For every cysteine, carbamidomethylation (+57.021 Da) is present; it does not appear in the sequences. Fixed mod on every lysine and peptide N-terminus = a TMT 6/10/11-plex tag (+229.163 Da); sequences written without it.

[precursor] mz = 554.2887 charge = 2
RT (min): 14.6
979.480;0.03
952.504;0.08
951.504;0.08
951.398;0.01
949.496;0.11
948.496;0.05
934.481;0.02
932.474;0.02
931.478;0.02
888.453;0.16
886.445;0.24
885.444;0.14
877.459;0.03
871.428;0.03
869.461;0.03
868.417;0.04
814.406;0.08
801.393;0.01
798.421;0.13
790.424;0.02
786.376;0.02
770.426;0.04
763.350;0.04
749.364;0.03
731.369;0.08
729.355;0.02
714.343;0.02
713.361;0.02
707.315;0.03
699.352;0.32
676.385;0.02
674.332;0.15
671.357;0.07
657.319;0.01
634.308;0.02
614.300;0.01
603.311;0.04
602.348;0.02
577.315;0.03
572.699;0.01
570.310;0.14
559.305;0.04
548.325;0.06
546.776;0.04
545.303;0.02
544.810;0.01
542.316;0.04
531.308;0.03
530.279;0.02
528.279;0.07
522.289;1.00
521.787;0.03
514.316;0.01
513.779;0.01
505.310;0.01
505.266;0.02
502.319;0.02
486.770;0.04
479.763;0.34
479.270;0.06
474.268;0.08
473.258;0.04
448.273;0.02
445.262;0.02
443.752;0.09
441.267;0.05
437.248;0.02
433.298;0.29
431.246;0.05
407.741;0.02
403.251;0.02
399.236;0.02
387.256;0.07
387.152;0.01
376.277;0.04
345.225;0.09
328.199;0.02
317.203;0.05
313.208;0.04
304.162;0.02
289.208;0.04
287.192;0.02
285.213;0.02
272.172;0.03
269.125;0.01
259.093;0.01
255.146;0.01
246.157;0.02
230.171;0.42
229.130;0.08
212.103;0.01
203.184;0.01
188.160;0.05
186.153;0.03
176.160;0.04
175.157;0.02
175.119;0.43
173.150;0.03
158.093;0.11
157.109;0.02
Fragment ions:
175.119	y(1)
246.157	y(2)
345.225	y(3)
474.268	y(4)
603.311	y(5)
731.369	y(6)
505.266	b(2)
634.308	b(3)
763.350	b(4)
157.109	y(1)-H2O
158.093	y(1)-NH3
229.130	y(2)-NH3
328.199	y(3)-NH3
713.361	y(6)-H2O
714.343	y(6)-NH3
441.267	b(2)-CH4SO
570.310	b(3)-CH4SO
699.352	b(4)-CH4SO
798.421	b(5)-CH4SO
869.461	b(6)-CH4SO
522.289	p-CH4SO(2+)
230.171	whole tag
Top hit: M(ox)QEEVAR
Chance of being right: 0.99
Other possibilities: n/a
Modified residues: oxidation on M1
Molecular formula: C42[13C]4H79N12[15N]O16S
Theoretical neutral mass: 1106.5593 Da
Share of listed intensity explained: 47%
Bond coverage: 6 of 6
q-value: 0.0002
Protein match: Plectin (Plec, Q9QXS1)
Location: 1542-1548
Precursor neutral mass: 1106.563 Da
Order not shown by the fragments: none

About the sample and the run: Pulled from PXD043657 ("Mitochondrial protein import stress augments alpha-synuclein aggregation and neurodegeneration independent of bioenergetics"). The sample analysed here came from Mus musculus. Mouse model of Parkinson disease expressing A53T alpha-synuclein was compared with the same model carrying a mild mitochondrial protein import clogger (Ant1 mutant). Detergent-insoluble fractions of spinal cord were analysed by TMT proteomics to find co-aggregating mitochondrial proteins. Digest: trypsin. Spectrometer: Orbitrap Fusion Lumos.